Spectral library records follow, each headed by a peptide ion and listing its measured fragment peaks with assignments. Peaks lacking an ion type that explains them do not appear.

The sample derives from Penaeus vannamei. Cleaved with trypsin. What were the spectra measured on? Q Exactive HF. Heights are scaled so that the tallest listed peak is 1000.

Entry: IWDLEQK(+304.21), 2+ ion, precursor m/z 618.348
  159.092: 1000 (immonium W)
  201.124: 35 (internal-DL-CO)
  215.139: 16 (internal-LE-CO)
  229.118: 89 (internal-DL)
  243.133: 31 (internal-LE)
  272.175: 202 (a2+)
  274.118: 44 (internal-WD-CO)
  300.170: 49 (b2+)
  302.113: 103 (internal-WD)
  387.204: 11 (a3+)
  397.187: 57 (b3-H2O+)
  415.198: 233 (b3+)
  451.312: 271 (y1+)
  500.283: 19 (a4+)
  528.283: 15 (b4+)
  544.238: 14 (internal-WDLE)
  561.360: 48 (y2-H2O+)
  562.344: 136 (y2-NH3+)
  579.371: 134 (y2+)
  690.403: 123 (y3-H2O+)
  708.414: 341 (y3+)
  821.499: 125 (y4+)
Est. probability: 95%

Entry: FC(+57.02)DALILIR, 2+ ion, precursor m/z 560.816
  133.043: 129 (immonium C(cam))
  175.119: 635 (y1+)
  271.176: 124 (y2-NH3+)
  280.111: 96 (a2+)
  288.203: 124 (y2+)
  308.107: 171 (b2+)
  347.102: 231 (internal-C(+57.02)DA)
  384.261: 118 (y3-NH3+)
  401.288: 245 (y3+)
  413.242: 138 (internal-DALI)
  423.131: 162 (b3+)
  460.189: 67 (internal-C(+57.02)DAL)
  514.373: 437 (y4+)
  627.457: 309 (y5+)
  698.495: 540 (y6+)
  813.521: 1000 (y7+)
  973.552: 302 (y8+)
Est. probability: 99%